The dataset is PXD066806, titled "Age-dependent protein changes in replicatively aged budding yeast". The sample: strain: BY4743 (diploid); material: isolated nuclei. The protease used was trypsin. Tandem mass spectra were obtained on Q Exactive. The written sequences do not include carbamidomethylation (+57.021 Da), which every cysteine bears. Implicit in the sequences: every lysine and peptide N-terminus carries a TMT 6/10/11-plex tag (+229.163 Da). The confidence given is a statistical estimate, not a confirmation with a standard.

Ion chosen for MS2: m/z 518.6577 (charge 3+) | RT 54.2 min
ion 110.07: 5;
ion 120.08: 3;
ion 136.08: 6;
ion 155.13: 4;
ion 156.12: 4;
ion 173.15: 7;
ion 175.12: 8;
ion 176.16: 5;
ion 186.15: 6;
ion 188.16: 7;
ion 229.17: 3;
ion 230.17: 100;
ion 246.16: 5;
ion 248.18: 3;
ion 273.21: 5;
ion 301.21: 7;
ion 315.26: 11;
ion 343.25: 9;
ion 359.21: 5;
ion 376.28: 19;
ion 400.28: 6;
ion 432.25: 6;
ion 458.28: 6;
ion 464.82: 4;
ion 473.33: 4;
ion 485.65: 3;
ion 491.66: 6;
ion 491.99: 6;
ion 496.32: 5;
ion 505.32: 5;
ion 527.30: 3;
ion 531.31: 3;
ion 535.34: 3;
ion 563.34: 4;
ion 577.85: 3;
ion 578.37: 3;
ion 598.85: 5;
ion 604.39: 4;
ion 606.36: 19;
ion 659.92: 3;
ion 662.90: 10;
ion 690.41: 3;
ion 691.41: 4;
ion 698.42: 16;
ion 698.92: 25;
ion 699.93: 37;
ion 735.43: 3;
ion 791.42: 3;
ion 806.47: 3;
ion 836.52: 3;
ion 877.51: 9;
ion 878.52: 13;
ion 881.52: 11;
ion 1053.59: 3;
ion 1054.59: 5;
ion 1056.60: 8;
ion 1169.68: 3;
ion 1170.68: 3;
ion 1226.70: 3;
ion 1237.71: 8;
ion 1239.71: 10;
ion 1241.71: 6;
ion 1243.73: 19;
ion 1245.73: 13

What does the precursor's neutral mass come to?
Taking the proton mass 1.00728 off the m/z and then multiplying by 3 gives 1552.951 Da.

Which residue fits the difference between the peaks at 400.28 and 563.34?
The spacing of 163.06 matches tyrosine (Y), whose residue mass is 163.06.

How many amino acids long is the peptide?
It has 8 residues.

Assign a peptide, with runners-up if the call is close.
IGYGSNKK
Chance of being right: 98%

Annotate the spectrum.
136.08: immonium Y
230.17: whole tag
315.26: a1
343.25: b1
376.28: y1
400.28: b2
496.32: y5++
535.34: a3
563.34: b3
577.85: y6++
606.36: y7++

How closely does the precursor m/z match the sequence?
-2.1 ppm, based on a calculated m/z of 518.6588.

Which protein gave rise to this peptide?
Large ribosomal subunit protein eL32 (RPL32, P38061), residues 55 to 62.

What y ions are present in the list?
y1, y5, y6 and y7.